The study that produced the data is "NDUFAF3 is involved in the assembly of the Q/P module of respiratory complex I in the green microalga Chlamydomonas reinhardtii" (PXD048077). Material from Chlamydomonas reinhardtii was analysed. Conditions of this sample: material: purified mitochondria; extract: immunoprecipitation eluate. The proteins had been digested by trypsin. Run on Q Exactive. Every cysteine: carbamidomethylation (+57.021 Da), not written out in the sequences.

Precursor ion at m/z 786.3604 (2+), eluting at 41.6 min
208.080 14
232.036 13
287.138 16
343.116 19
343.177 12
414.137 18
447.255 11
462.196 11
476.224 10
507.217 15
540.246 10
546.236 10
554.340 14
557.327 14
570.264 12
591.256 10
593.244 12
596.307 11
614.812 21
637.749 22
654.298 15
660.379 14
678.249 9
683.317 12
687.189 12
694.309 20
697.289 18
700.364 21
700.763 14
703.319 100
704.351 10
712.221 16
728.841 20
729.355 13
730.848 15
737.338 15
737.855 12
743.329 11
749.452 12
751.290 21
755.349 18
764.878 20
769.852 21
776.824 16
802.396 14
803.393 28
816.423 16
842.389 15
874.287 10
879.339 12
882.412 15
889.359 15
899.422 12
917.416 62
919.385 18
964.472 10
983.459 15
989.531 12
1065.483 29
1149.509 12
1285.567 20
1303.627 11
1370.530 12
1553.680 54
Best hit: unidentified
Neutral mass: 1570.706 Da